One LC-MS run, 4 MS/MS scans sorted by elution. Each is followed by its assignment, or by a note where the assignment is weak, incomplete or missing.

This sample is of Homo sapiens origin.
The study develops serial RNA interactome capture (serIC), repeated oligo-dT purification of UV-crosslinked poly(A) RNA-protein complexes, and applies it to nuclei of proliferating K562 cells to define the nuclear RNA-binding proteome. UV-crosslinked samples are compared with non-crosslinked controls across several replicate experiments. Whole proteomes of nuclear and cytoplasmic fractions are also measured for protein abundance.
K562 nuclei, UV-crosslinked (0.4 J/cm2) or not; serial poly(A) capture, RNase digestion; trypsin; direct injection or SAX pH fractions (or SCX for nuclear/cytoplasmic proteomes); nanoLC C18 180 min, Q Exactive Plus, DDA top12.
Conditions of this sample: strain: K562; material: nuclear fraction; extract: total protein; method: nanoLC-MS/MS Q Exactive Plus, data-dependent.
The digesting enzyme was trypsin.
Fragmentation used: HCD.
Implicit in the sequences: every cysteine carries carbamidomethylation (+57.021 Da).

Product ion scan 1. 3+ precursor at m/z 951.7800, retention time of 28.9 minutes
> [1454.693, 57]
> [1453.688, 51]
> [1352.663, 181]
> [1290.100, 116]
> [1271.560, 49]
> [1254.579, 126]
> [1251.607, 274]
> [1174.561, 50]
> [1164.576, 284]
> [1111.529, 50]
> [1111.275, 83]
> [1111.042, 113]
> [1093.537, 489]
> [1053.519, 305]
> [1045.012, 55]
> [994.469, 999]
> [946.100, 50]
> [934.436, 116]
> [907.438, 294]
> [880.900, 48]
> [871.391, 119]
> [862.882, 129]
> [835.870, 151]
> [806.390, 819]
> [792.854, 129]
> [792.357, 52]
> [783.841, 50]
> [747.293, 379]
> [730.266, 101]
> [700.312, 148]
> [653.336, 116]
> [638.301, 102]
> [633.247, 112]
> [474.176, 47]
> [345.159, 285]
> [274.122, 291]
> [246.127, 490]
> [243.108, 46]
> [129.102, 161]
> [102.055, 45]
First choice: CIACQNPGKQNQTTSAVSTPASSETSK isolated at M+1 (0.90)
Annotated peaks: 102.055 (Imm-E), 129.102 (y1-H2O), 243.108 (QN internal), 246.127 (a2), 274.122 (b2), 345.159 (b3), 474.176 (ACQN internal), 633.247 (b5), 638.301 (y6), 653.336 (PGKQNQ internal), 700.312 (b12²⁺), 730.266 (b6-NH3), 747.293 (b6), 792.357 (b14-H2O²⁺), 792.854 (b14-NH3²⁺), 806.390 (y8), 835.870 (b15-H2O²⁺), 871.391 (b16-H2O²⁺), 907.438 (y9), 994.469 (y10), 1045.012 (y21-NH3²⁺), 1053.519 (y21²⁺), 1093.537 (y11), 1164.576 (y12), 1174.561 (y23²⁺), 1251.607 (y13), 1254.579 (y24²⁺), 1271.560 (b11), 1290.100 (y25²⁺), 1352.663 (y14), 1453.688 (y15), 1454.693 (y15+i)

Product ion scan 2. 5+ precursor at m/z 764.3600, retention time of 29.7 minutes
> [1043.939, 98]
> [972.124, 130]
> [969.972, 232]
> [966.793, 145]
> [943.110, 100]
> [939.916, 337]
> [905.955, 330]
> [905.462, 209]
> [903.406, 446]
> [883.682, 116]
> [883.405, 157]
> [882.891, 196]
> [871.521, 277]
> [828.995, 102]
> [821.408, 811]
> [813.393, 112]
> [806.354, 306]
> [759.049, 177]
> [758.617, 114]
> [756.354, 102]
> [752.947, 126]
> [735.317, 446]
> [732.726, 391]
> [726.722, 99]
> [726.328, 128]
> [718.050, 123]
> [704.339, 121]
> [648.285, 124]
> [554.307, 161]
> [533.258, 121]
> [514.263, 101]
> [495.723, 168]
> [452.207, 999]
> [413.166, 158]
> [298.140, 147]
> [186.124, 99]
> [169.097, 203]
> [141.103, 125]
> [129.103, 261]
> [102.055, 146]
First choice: GKQAEVANQETKEDLPAENGETKTEESPASDEAGEK isolated at M+1 (0.90)
Annotated peaks: 102.055 (Imm-E), 129.103 (y1-H2O), 169.097 (b2-NH3), 186.124 (b2), 298.140 (PAE internal), 452.207 (y9²⁺), 495.723 (y10²⁺), 514.263 (b5), 533.258 (y5), 648.285 (y6), 735.317 (y7), 756.354 (b14-NH3²⁺), 806.354 (y8), 821.408 (b15²⁺), 882.891 (y17²⁺), 903.406 (y9), 905.462 (b17²⁺), 905.955 (b17²⁺+i), 939.916 (y18²⁺), 943.110 (b26³⁺), 969.972 (b18²⁺), 972.124 (b27³⁺)

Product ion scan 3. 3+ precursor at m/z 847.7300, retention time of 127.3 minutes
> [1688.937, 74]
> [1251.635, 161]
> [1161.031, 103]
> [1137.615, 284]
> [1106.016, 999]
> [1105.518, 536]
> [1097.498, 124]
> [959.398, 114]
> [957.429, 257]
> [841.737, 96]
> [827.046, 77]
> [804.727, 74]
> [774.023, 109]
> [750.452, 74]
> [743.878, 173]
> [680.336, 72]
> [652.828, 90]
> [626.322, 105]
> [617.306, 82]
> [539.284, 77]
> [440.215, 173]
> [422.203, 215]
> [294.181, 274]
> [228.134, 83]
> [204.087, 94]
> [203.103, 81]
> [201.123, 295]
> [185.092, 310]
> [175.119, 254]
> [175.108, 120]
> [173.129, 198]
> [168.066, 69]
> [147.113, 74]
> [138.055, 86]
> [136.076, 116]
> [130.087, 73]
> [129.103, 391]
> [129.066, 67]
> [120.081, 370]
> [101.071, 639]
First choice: TTQPSIN(deam)ESESDPFEVVRDDFK (0.55); or TTQPSINESESDPFEVVRDDFK isolated at M+1 (0.25)
A deamidated peptide is hard to tell from a heavier isotope of the unmodified one.
Annotated peaks for the first candidate: 101.071 (Imm-Q), 120.081 (Imm-F), 129.103 (y1-H2O), 130.087 (y1-NH3), 147.113 (y1), 173.129 (SI-CO internal), 175.108 (a2), 185.092 (b2-H2O), 201.123 (SI internal), 203.103 (b2), 294.181 (y2), 626.322 (y10²⁺), 680.336 (y5), 957.429 (y16²⁺), 1097.498 (y19-NH3²⁺), 1106.016 (y19²⁺), 1161.031 (y20-H2O²⁺), 1251.635 (y10)

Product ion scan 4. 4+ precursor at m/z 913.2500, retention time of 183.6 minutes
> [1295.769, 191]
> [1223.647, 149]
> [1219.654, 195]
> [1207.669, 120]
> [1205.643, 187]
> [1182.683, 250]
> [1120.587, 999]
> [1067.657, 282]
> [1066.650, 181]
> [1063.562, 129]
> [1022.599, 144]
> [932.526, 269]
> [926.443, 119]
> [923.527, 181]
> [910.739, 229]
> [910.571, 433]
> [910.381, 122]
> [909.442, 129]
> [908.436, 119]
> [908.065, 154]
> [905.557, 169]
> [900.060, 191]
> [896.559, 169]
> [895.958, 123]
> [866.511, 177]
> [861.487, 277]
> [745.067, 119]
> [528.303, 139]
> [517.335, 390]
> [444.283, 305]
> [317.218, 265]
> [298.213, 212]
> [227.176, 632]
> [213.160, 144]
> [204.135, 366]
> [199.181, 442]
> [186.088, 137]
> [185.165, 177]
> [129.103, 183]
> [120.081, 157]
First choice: LIAPVAEEEATVPNNKITVVGVGQVGMACAISILGK isolated at M+1 (0.90)
Annotated peaks: 129.103 (y1-H2O), 186.088 (GQ internal), 199.181 (a2), 204.135 (y2), 227.176 (b2), 298.213 (b3), 317.218 (y3), 517.335 (y5), 861.487 (y8), 932.526 (y9), 1063.562 (y10), 1120.587 (y11), 1205.643 (b12-H2O), 1219.654 (y12), 1223.647 (b12)